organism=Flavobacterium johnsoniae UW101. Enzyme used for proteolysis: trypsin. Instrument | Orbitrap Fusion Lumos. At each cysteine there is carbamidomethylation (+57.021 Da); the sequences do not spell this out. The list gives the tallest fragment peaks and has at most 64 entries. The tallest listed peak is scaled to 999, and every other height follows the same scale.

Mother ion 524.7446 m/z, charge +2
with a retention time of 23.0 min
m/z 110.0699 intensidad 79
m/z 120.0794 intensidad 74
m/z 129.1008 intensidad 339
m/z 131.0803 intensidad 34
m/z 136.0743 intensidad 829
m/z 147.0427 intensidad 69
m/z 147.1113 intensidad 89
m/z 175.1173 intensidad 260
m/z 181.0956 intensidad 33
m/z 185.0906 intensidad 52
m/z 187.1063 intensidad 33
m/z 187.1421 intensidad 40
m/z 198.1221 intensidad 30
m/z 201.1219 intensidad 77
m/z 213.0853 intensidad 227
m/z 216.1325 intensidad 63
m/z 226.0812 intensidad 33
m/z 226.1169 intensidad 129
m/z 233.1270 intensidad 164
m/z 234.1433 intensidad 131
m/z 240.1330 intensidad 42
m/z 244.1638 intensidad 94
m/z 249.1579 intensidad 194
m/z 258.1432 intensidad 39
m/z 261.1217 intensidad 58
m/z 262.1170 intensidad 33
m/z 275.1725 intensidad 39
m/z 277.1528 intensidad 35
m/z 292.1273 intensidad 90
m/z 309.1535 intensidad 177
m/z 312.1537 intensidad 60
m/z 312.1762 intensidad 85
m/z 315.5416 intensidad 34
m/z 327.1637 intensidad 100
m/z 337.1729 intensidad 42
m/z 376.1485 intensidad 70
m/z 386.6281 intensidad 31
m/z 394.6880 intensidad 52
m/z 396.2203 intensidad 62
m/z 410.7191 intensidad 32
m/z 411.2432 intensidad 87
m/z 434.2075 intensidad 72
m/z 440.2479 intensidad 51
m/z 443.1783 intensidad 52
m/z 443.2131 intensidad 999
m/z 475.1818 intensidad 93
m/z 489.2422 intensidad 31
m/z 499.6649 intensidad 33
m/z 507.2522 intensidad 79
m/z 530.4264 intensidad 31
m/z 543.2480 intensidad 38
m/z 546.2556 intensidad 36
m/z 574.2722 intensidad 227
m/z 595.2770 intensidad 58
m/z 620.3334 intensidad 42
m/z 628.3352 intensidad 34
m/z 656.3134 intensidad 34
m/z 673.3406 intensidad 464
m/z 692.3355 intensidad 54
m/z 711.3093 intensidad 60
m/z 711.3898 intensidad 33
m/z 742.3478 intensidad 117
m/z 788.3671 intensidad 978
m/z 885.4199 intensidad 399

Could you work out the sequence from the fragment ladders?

The 2+ precursor at m/z 524.7446 corresponds to a neutral mass of 1047.475 Da.

y ladder, starting at 19.018 for water plus a proton, read from the C-terminus:
y1 175.1173: +156.0995 = R
y2 312.1762: +137.0589 = H
y3 411.2432: +99.0670 = V
y4 574.2722: +163.0290 = M(+31.99)
y5 673.3406: +99.0684 = V
y6 788.3671: +115.0265 = D
y7 885.4199: +97.0528 = P
Remainder from the last y ion to MH+: 163.06 = Y

b series | from N-terminus | start H+ (1.007):
b2 261.1217: +260.1144 = possibly L/I + M(+15.99), or P + Y (order not shown)
b3 376.1485: +115.0268 = D

The matched sequence, YPDVM(diox)VHR, has a theoretical mass of 1047.481 Da.

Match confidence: 90%
Fragment annotation:
110.0699  imm(H)
136.0743  imm(Y)
175.1173  y1
185.0906  internal PD-CO
213.0853  internal PD
233.1270  a2
261.1217  b2
312.1537  internal PDV
312.1762  y2
337.1729  y5(2+)
376.1485  b3
394.6880  y6(2+)
411.2432  y3
434.2075  y7-H2O(2+)
443.2131  y7(2+)
475.1818  internal PDVM(diox)
574.2722  y4
656.3134  y5-NH3
673.3406  y5
711.3093  internal PDVM(diox)VH
788.3671  y6
885.4199  y7